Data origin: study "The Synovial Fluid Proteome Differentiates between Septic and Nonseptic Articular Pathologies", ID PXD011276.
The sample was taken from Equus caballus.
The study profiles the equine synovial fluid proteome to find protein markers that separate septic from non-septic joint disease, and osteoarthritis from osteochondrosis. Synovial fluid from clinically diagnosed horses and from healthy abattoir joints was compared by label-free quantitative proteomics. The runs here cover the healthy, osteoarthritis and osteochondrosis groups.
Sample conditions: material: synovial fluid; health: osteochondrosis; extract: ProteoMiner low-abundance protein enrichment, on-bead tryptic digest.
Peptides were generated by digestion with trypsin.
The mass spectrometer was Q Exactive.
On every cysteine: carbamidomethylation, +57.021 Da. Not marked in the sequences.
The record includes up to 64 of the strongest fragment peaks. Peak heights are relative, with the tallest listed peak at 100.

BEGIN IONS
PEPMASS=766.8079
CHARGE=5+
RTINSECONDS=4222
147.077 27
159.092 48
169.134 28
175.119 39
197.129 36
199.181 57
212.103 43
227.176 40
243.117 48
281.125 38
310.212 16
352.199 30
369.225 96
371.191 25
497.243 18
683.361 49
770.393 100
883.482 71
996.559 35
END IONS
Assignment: SSPVIIDASTAIDAPSNLHFLATTPNSLLISWQPPR
Match confidence: 0.60
Alternatives: anything else (prob. 0.40)
Identified fragments: 147.077 is a2 | 159.092 is imm. W | 169.134 is PV-CO internal | 175.119 is y1 | 197.129 is PV internal | 199.181 is II-CO internal | 212.103 is PN internal | 227.176 is II internal | 310.212 is PVI internal | 352.199 is y3-NH3 | 369.225 is y3 | 371.191 is b4 | 683.361 is y5 | 770.393 is y6 | 883.482 is y7 | 996.559 is y8